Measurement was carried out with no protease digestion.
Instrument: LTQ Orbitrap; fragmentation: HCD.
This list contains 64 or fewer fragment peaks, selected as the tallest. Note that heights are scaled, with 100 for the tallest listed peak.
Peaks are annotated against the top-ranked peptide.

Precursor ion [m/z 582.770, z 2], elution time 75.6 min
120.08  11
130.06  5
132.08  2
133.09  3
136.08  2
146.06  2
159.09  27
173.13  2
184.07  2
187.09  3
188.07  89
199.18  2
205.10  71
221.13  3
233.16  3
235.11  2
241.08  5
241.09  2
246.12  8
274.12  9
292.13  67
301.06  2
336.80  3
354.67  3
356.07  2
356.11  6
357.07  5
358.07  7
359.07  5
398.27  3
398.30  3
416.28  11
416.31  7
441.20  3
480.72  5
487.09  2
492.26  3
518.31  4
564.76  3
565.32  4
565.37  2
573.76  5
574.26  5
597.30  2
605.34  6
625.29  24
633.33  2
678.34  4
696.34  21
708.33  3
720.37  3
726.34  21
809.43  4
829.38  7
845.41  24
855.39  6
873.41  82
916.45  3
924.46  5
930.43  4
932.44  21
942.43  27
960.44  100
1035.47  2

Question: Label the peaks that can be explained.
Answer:
  120.08 immonium F
  159.09 immonium W
  187.09 y1-H2O
  205.10 y1
  235.11 int. FS
  241.08 b2
  274.12 y2-H2O
  292.13 y2
  354.67 b6-H2O^2+
  356.11 b3
  480.72 b8^2+
  492.26 int. RTFS
  518.31 int. LRTF
  573.76 prec-H2O^2+
  574.26 prec-H2O^2+ iso1
  597.30 a5
  625.29 b5
  678.34 y5-H2O
  696.34 y5
  708.33 b6-H2O
  726.34 b6
  809.43 y6
  845.41 a7
  855.39 b7-H2O
  873.41 b7
  924.46 y7
  932.44 a8
  942.43 b8-H2O
  960.44 b8

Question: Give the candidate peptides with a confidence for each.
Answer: (pyro)-QEDLRTFSW
Chance of being right: 99%
Alternative assignments: none close

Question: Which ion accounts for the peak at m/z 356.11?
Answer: The ion b3 gives the peak at m/z 356.11; it corresponds to the first 3 residues (QED), charge 1+.

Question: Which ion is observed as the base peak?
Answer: m/z: 960.44 | Ion: b8 | Description: the first 8 residues (QEDLRTFS), charge 1+